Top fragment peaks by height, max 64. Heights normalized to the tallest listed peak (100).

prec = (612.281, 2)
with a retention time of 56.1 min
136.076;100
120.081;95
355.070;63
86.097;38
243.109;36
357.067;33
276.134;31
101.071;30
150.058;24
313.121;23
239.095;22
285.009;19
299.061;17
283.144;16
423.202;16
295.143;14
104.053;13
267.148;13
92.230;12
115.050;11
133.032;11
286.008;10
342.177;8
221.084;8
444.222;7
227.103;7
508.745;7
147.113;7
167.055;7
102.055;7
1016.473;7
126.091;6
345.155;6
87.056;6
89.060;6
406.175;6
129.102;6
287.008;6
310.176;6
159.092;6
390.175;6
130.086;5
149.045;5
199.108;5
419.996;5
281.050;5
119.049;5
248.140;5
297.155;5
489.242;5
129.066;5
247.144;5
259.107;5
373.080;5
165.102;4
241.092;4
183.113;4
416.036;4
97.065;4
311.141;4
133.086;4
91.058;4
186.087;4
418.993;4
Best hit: GGQVFQFFYM [confident]
PTMs: none | Elemental formula: C60H78N12O14S | Monoisotopic mass: 1222.5481 Da | Matched intensity: 42% | Backbone bonds with an ion: 6 of 9 | Organism: Drosophila melanogaster | Stretches of unproven order: Q6-F8
Peak labels: 87.056 = a(2), 101.071 = immonium Q, 104.053 = immonium M, 115.050 = b(2), 120.081 = immonium F, 136.076 = immonium Y, 150.058 = y(1), 243.109 = b(3), 313.121 = y(2), 342.177 = b(4), 423.202 = int FQF, 489.242 = b(5)

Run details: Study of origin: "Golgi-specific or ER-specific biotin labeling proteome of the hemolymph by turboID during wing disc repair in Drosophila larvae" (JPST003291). The sample was sourced from Drosophila melanogaster. Conditions of this sample: material: larval hemolymph; genotype: fat body Mgat2-V5-TurboID (Golgi-targeted); treatment: wing disc ablation. Digestion protease: trypsin. Instrument used: Q Exactive. Fragmentation used: HCD.